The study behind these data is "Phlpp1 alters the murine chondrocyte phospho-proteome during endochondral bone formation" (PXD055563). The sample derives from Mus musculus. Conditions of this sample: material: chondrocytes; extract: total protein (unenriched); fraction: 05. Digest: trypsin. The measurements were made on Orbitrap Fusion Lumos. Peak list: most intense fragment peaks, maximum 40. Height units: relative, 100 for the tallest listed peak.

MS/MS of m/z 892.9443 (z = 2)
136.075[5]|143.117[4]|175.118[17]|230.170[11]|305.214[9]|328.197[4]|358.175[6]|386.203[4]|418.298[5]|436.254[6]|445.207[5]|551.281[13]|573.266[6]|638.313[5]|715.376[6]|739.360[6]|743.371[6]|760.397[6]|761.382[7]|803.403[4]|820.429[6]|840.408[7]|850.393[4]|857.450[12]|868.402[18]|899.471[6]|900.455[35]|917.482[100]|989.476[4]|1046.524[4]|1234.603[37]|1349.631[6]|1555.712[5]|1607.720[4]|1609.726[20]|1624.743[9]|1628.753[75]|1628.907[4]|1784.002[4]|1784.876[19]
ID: [+304.2071]-MDSTEPPYSQK[+42.0106]R
P(correct): 90%
PTMs: a TMTpro tag on the N-terminus and acetylation on K11; Molecular formula: C70[13C]7H122N18[15N]2O26S; From protein: Elongation factor 1-alpha 1 (Eef1a1, P10126); Observed mass: 1783.874 Da; Order not fixed by the main ion series: P7-K11
Assignments: 136.075 -> immonium Y, 143.117 -> immonium K(ac), 175.118 -> y1, 305.214 -> intact tag, 328.197 -> y2-NH3, 358.175 -> internal PPY, 386.203 -> internal SQK[+42.0106], 436.254 -> b1, 445.207 -> internal PPYS, 551.281 -> b2, 573.266 -> internal PPYSQ, 638.313 -> b3, 739.360 -> b4, 743.371 -> internal PPYSQK[+42.0106], 803.403 -> y6-NH3, 820.429 -> y6, 840.408 -> a5, 850.393 -> b5-H2O, 868.402 -> b5, 899.471 -> y7-H2O, 900.455 -> y7-NH3, 917.482 -> y7, 1046.524 -> y8, 1234.603 -> y10, 1349.631 -> y11, 1784.876 -> parent